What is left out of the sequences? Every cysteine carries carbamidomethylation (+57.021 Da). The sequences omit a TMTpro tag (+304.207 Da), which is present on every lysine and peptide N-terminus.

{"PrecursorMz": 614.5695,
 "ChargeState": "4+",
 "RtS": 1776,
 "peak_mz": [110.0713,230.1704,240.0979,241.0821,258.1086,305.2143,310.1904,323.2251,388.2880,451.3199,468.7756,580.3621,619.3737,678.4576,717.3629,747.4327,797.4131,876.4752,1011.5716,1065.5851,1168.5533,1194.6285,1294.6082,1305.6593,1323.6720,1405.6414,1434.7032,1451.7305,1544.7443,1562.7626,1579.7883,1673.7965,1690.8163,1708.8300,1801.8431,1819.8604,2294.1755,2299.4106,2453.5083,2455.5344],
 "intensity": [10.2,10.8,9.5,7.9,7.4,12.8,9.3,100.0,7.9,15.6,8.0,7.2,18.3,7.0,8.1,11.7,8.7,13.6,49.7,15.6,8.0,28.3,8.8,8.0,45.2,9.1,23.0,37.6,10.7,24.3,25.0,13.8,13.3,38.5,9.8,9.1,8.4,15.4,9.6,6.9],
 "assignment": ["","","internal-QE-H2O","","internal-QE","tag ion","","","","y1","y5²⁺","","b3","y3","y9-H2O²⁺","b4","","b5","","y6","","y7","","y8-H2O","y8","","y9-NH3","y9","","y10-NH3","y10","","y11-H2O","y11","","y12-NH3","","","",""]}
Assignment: NSLQEQQEEEEEARK [confident]
Modified residues: only the fixed ones
Monoisotopic mass: 2454.2484 Da
Error: +0.2 ppm
Matched intensity: 55%
Bonds covered: 10 of 14
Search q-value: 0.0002
From protein: Myosin-10 (Myh10, Q9JLT0)
Position in protein: 1346-1360
Order not fixed by the main ion series: N1-L3, A13-R14

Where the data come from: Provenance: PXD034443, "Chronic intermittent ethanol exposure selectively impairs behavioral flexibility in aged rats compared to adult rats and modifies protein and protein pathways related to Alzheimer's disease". The sample was taken from Rattus norvegicus. Experimental condition: material: hippocampus; time: young adult (8 weeks old at start); tmt mix: ethanol gavage and water gavage rats; fraction: 10. Digestion: trypsin. Data acquired on Q Exactive HF.